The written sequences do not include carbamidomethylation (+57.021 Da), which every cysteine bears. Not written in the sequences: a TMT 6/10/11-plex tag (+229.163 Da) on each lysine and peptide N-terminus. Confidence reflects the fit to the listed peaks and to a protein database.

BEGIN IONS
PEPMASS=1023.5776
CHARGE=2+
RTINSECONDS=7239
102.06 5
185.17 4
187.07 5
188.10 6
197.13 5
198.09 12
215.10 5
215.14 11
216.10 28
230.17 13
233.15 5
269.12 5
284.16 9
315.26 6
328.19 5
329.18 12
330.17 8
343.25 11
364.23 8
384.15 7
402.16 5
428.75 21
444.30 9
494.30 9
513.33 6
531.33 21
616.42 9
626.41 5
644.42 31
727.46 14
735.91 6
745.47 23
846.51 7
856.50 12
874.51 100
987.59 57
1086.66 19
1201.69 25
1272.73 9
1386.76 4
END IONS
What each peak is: [(233.15, "y2"), (343.25, "b1"), (444.30, "b2"), (531.33, "b3"), (644.42, "b4"), (745.47, "b5"), (874.51, "b6"), (987.59, "b7"), (1086.66, "b8"), (1201.69, "b9"), (1272.73, "b10"), (1386.76, "b11"), (215.14, "y2-H2O"), (329.18, "y3-H2O"), (330.17, "y3-NH3"), (513.33, "b3-H2O"), (626.41, "b4-H2O"), (727.46, "b5-H2O"), (856.50, "b6-H2O"), (315.26, "a1"), (616.42, "a4"), (846.51, "a6"), (187.07, "internal-DA"), (188.10, "internal-NT-CO"), (198.09, "internal-NT-H2O"), (215.10, "internal-VD"), (216.10, "internal-NT"), (328.19, "internal-LVD"), (402.16, "internal-DANT"), (102.06, "immonium E"), (230.17, "intact tag")]
Interpretation: ITSITELVDANTLVNTL (99%)
Modified residues: only the fixed ones
Share of listed intensity explained: 87%
Cleavages seen: 12 of 16
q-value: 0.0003
Source protein: Fatty acid binding protein 1-B.1 (fabp1b.1, Q4VBT1)
Species: Danio rerio
Measured neutral mass: 2045.141 Da
Termini: one end was not made by the enzyme

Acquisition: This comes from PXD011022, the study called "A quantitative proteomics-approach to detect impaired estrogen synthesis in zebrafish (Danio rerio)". Organism(s): Danio rerio. Conditions of this sample: material: liver; time: 21 days exposure. The proteins underwent trypsin digestion. Measurements were performed with Q Exactive as the instrument.